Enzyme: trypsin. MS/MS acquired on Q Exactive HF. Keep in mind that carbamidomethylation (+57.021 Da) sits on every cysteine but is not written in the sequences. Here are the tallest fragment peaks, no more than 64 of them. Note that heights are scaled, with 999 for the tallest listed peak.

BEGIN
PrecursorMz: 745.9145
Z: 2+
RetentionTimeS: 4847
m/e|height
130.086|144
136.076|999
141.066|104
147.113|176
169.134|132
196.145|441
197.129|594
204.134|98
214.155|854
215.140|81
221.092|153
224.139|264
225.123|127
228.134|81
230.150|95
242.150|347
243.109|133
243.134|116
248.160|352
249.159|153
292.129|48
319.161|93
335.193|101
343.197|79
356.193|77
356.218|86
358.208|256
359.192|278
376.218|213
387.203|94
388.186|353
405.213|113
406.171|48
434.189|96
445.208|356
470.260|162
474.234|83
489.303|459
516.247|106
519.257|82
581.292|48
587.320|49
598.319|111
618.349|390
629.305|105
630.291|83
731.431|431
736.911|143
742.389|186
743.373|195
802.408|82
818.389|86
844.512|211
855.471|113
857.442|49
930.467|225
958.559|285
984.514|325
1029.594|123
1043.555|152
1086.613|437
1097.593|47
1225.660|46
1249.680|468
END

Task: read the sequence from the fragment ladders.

Precursor neutral mass is 1489.814 Da (m/z 745.9145, charge state 2+).

y-ion series, C-terminus onward, starting at 19.018 (water plus a proton):
y1 147.113: +128.095 = K
y2 248.160: +101.047 = T
y3 376.218: +128.058 = Q
y4 489.303: +113.085 = L/I
y5 618.349: +129.046 = E
y6 731.431: +113.082 = L/I
y7 844.512: +113.081 = L/I
y8 958.559: +114.047 = N
y9 1029.594: +71.035 = A
y10 1086.613: +57.019 = G
y11 1249.680: +163.067 = Y
Going from the last y ion to the whole peptide (MH+): 241.14 = a gap, perhaps L/I + Q

b-ion series, N-terminus onward, starting at 1.007 (a proton):
b2 242.150: +241.143 = a gap, perhaps L/I + Q
b3 405.213: +163.063 = Y

The steps fix [gap 241.143]YGANLLELQTK, where a mass stands for residues that they leave open. Any L could be I.

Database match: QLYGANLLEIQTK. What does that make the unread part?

241.143 Da is QL, whose residues add up to 241.143.
Whole peptide: calculated 1489.814 Da, measured 1489.814.

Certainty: 0.99
Peak annotations:
* 130.086 = y1-NH3
* 136.076 = imm Y
* 147.113 = y1
* 214.155 = a2
* 215.140 = internal-LE-CO
* 221.092 = internal-YG
* 224.139 = b2-H2O
* 225.123 = b2-NH3
* 228.134 = internal-NL
* 230.150 = y2-H2O
* 242.150 = b2
* 243.109 = internal-GAN
* 243.134 = internal-LE
* 248.160 = y2
* 292.129 = internal-YGA
* 343.197 = internal-IQT
* 356.193 = internal-GANL
* 356.218 = internal-LLE
* 358.208 = y3-H2O
* 359.192 = y3-NH3
* 376.218 = y3
* 387.203 = b3-H2O
* 388.186 = b3-NH3
* 405.213 = b3
* 406.171 = internal-YGAN
* 445.208 = b4-NH3
* 470.260 = internal-NLLE
* 489.303 = y4
* 516.247 = b5-NH3
* 618.349 = y5
* 629.305 = b6-H2O
* 630.291 = b6-NH3
* 731.431 = y6
* 736.911 = p-H2O(2+)
* 742.389 = b7-H2O
* 743.373 = b7-NH3
* 844.512 = y7
* 855.471 = b8-H2O
* 958.559 = y8
* 984.514 = b9-H2O
* 1029.594 = y9
* 1086.613 = y10
* 1097.593 = b10-H2O
* 1225.660 = b11-H2O
* 1249.680 = y11